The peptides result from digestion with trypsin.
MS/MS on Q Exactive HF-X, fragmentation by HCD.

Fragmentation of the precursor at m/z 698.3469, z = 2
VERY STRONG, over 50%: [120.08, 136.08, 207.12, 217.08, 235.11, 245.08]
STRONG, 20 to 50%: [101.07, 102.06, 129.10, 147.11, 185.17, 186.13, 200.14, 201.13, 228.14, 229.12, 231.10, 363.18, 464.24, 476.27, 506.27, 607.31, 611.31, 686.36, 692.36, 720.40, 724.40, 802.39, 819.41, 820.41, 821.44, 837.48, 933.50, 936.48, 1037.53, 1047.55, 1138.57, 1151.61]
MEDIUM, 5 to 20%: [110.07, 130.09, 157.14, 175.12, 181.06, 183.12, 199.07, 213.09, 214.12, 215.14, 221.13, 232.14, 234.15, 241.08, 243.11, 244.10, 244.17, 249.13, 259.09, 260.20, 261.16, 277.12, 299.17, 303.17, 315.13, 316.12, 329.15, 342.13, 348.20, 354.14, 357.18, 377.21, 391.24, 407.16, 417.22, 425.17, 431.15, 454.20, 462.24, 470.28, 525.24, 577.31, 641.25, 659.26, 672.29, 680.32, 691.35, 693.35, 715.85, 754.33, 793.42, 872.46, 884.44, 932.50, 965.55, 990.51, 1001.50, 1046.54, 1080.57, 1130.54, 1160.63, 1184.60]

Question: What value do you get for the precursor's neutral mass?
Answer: With 1.00728 as the proton mass, (m/z − 1.00728) × 2 = 1394.679 Da.

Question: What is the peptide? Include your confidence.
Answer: N(+0.98)EADQLIFSTEK 0.98

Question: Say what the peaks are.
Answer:
- 101.07: Imm-Q
- 102.06: Imm-E
- 120.08: Imm-F
- 129.10: y1-H2O+
- 130.09: y1-NH3+
- 147.11: y1+
- 217.08: a2+
- 245.08: b2+
- 315.13: internal ADQ
- 316.12: b3+
- 348.20: internal IFS
- 357.18: internal DQL
- 377.21: y3+
- 431.15: b4+
- 464.24: y4+
- 611.31: y5+
- 672.29: b6+
- 724.40: y6+
- 837.48: y7+
- 965.55: y8+
- 1080.57: y9+
- 1151.61: y10+

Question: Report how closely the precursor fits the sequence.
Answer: The calculated m/z comes out at 698.3355, for an error of +16.3 ppm.

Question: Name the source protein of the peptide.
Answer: Chaperone protein DnaK (dnaK, A0AB35FWL2, Leuconostoc gelidum), residues 508 to 519; number of other genes with the same peptide: 1.

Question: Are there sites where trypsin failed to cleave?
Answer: Zero missed sites.

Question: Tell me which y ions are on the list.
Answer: y1, y3, y4, y5, y6, y7, y8, y9 and y10.